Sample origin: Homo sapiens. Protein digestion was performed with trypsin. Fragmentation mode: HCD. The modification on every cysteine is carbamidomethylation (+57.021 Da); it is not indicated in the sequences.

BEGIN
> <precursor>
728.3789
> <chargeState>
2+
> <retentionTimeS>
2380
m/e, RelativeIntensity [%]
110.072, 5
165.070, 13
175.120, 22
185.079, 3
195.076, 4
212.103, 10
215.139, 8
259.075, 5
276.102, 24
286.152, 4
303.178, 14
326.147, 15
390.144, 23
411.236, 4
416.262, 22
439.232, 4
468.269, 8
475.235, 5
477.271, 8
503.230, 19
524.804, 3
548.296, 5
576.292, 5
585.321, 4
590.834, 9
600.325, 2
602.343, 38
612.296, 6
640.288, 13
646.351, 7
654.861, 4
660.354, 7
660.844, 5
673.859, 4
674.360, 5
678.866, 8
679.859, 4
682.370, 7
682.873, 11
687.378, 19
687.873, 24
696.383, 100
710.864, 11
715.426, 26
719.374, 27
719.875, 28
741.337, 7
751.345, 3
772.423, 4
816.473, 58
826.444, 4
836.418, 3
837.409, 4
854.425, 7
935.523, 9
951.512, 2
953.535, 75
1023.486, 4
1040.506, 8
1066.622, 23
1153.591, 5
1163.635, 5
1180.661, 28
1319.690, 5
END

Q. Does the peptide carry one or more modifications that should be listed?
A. Yes. Present: oxidation on M1.

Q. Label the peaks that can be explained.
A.
175.120,y1
303.178,y2
416.262,y3
602.343,y4
715.426,y5
816.473,y6
953.535,y7
477.271,y7 2+
1066.622,y8
1180.661,y9
590.834,y9 2+
654.861,y10 2+
276.102,b2
390.144,b3
503.230,b4
640.288,b5
741.337,b6
854.425,b7
1040.506,b8
1153.591,b9
286.152,y2-NH3
585.321,y4-NH3
935.523,y7-H2O
468.269,y7-H2O 2+
524.804,y8-H2O 2+
1163.635,y9-NH3
646.351,y10-NH3 2+
212.103,b2-CH4SO
259.075,b2-NH3
326.147,b3-CH4SO
439.232,b4-CH4SO
576.292,b5-CH4SO
836.418,b7-H2O
475.235,a4
612.296,a5
696.383,parent-CH4SO 2+
719.374,parent-H2O 2+
719.875,parent-NH3 2+
215.139,int(TL)
110.072,imm(H)

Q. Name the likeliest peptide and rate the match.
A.
1. M[Oxidation]QNLHTLWLQR: 99%

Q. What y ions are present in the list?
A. y1, y2, y3, y4, y5, y6, y7, y8, y9 and y10.

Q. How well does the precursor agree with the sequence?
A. Referenced to the computed m/z of 728.3799, the error is -1.4 ppm.

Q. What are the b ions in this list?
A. b2, b3, b4, b5, b6, b7, b8 and b9.